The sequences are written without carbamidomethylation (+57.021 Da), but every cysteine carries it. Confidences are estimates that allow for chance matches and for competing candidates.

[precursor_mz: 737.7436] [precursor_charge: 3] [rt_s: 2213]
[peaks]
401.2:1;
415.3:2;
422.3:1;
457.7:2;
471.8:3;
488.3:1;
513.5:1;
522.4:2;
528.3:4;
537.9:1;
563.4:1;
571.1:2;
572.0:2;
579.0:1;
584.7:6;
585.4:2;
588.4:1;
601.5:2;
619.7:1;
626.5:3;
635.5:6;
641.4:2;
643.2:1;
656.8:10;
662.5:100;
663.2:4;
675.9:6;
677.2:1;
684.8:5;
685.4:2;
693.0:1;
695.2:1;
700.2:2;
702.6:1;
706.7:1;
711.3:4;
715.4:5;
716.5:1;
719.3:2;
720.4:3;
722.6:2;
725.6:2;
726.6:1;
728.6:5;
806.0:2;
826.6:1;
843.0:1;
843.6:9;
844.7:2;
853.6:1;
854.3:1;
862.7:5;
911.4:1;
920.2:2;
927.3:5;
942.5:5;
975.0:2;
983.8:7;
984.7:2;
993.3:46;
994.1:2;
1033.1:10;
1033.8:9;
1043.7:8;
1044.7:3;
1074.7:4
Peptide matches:
  LLPGRM[+15.9949]GGEQITVQNLEIVK (98%)
Mods: oxidation on M6 | Formula: C96H167N27O30S | Precursor error: -0.1 ppm | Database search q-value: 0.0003 | Species: Bacillus subtilis | Neutral mass: 2210.209 Da | Residues whose order the peaks leave open: P3-Q10, N15-L16, E17-V19
Assignments:
mz,ion
471.8,y8^2+
528.3,b10^2+
584.7,b11^2+
635.5,b12^2+
656.8,y18-18^3+ or y18-17^3+
662.5,y18^3+
675.9,b13-18^2+
715.4,y6
716.5,y6 iso1
843.6,y7
844.7,y7 iso1
862.7,b16^2+
942.5,y8
993.3,y18^2+
1033.1,b19^2+
1043.7,y9
1044.7,y9 iso1

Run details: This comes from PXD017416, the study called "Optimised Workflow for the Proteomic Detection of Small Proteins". Sample from Bacillus subtilis subsp. subtilis str. 168. Conditions of this sample: strain: 168 trp+; material: cells (intracellular proteins); extract: Lys-C digest; method: LTQ Orbitrap Elite, CID. Fragmentation mode: CID. MS2 resolution: low (0.5 m/z tolerance).